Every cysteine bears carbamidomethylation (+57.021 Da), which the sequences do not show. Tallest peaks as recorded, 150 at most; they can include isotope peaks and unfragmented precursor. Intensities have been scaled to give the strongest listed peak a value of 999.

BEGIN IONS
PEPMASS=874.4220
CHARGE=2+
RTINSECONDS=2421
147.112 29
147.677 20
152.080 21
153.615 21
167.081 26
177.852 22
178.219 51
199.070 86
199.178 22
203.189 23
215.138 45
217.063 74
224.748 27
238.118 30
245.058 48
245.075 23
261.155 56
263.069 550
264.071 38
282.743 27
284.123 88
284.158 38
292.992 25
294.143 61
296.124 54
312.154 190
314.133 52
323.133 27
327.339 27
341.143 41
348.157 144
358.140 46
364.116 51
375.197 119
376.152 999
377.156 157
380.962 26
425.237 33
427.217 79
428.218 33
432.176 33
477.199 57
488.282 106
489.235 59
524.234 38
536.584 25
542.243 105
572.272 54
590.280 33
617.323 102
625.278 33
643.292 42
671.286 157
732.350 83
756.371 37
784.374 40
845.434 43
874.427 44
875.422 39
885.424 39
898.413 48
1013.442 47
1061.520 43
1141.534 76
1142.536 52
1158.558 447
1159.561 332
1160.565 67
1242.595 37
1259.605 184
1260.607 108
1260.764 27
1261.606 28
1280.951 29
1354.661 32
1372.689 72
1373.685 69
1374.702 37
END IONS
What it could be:
1. M(+15.99)DILTPSEIDEINNK: confident
Error: -2.9 ppm; Bonds covered: 11 of 14; From protein: Helicase HerA-like C-terminal domain-containing protein (Fjoh_0494, A5FMP5); Order not shown by the fragments: M1-D2, P6-E8
What each peak is: y1 147.112; y2 261.155; y3 375.197; y4 488.282; y5 617.323; y6 732.350; y7 845.434; y10 1158.558; y11 1259.605; y12 1372.689; b2 263.069; b3 376.152; b4 489.235; b5 590.280; y10-NH3 1141.534; b2-CH4SO 199.070; b2-H2O 245.058; b3-CH4SO 312.154; b3-H2O 358.140; b4-CH4SO 425.237; b5-H2O 572.272; a3 348.157; precursor^2+ 874.427; internal-LT 215.138; internal-DE 245.075; internal-PSE-H2O 296.124; internal-PSE 314.133; internal-PSEI 427.217; internal-PSEID 542.243; internal-PSEIDE 671.286; b2 isotope 264.071; b3 isotope 377.156; internal-PSEI isotope 428.218; y10-NH3 isotope 1142.536; y10 isotope 1159.561; y10 2nd isotope 1160.565; y11 isotope 1260.607; y11 2nd isotope 1261.606; y12 isotope 1373.685

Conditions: The sample comes from Flavobacterium johnsoniae UW101. Experimental condition: strain: UW101; extract: SDS-PAGE gel bands, trypsin digest. The digesting enzyme was trypsin. Data were collected on Orbitrap Fusion Lumos.